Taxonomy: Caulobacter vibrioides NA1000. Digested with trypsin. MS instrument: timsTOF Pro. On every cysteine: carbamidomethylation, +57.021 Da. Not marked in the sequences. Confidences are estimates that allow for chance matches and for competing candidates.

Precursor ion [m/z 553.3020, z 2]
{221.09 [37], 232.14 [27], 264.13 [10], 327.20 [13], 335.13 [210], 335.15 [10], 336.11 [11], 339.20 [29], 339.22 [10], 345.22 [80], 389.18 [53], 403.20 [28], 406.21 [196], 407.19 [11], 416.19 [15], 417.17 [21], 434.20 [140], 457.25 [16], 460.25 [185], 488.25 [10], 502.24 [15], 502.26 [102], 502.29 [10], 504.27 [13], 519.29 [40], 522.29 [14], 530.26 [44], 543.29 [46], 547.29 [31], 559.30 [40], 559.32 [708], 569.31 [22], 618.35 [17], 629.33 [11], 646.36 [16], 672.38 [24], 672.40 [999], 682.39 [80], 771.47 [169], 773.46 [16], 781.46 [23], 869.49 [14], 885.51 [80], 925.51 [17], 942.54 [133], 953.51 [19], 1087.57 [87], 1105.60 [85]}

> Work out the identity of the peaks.
221.09 = b2; 232.14 = y2; 327.20 = int(NVI); 335.13 = b3; 345.22 = y3; 406.21 = a4; 416.19 = b4-H2O; 417.17 = b4-NH3; 434.20 = b4; 460.25 = y4; 519.29 = a5; 530.26 = b5-NH3; 547.29 = b5; 559.32 = y5; 629.33 = b6-NH3; 646.36 = b6; 672.40 = y6; 771.47 = y7; 885.51 = y8; 925.51 = y9-NH3; 942.54 = y9; 1105.60 = prec

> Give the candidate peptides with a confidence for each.
YGNVIVDLGR - 0.99

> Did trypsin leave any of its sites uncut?
Missed sites: 0.

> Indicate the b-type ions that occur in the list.
b2, b3, b4, b5 and b6.

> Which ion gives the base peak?
That peak, m/z 672.40, is y6: the last 6 residues (IVDLGR), charge 1+.